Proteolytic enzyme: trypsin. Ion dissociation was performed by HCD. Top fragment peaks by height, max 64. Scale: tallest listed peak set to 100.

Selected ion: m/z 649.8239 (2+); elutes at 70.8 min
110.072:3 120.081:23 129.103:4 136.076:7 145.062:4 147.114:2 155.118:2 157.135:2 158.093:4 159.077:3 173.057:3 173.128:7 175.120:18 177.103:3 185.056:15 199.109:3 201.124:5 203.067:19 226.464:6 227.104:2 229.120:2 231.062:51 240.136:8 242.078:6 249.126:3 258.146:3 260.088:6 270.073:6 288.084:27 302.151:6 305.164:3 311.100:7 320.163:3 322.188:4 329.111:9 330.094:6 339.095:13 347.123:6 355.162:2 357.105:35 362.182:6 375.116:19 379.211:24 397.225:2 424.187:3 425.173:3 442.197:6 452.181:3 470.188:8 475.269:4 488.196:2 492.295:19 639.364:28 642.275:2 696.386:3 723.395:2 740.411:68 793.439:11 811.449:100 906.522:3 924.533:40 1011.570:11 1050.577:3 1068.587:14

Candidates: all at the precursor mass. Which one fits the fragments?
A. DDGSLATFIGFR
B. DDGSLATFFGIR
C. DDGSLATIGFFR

Choice A (DDGSLATFIGFR). b and y ions with a match: 14 for A, 12 for B and 12 for C.

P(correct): 99%
Fragment annotation: 120.081 is immonium F, 145.062 is internal-GS, 158.093 is y1-NH3, 173.057 is internal-DG, 173.128 is internal-SL-CO, 175.120 is y1, 201.124 is internal-SL, 203.067 is a2, 231.062 is b2, 240.136 is internal-GSL-H2O, 249.126 is internal-TF, 258.146 is internal-GSL, 260.088 is a3, 270.073 is b3-H2O, 288.084 is b3, 302.151 is internal-ATF-H2O, 305.164 is y2-NH3, 320.163 is internal-ATF, 322.188 is y2, 347.123 is a4, 357.105 is b4-H2O, 362.182 is y3-NH3, 375.116 is b4, 379.211 is y3, 397.225 is y7-H2O++, 470.188 is b5-H2O, 475.269 is y4-NH3, 488.196 is b5, 492.295 is y4, 639.364 is y5, 642.275 is b7-H2O, 740.411 is y6, 793.439 is y7-H2O, 811.449 is y7, 906.522 is y8-H2O, 924.533 is y8, 1011.570 is y9, 1050.577 is y10-H2O, 1068.587 is y10